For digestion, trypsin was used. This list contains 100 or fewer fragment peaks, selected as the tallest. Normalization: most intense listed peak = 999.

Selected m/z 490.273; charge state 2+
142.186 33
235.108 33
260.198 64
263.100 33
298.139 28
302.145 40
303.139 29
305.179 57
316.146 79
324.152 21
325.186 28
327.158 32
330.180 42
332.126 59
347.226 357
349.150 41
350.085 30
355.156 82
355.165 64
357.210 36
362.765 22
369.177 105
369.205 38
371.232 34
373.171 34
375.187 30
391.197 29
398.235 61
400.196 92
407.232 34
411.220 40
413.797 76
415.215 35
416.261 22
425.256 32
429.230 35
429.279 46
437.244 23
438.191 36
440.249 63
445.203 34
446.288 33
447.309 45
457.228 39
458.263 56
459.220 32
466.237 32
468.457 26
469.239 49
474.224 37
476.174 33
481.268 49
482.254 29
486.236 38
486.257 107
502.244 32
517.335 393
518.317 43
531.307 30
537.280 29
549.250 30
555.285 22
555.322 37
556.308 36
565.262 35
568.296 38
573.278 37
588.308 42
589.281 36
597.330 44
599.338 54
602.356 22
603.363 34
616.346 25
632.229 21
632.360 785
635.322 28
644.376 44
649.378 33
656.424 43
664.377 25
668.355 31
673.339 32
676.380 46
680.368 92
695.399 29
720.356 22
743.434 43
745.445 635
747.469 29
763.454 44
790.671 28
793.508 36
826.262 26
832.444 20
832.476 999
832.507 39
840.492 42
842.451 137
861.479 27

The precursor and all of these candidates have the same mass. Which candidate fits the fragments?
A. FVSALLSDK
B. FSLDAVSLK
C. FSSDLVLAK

B. Matching the b and y ions to the spectrum gives 1 for A, 8 for B and 3 for C.

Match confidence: 99%
Annotated peaks: 260.198 is y2, 347.226 is y3, 517.335 is y5, 632.360 is y6, 745.445 is y7, 832.476 is y8, 235.108 is b2, 720.356 is b7, 330.180 is b3-18, 445.203 is b4-18, 481.268 is prec-18^2+, 373.171 is internal-DAVS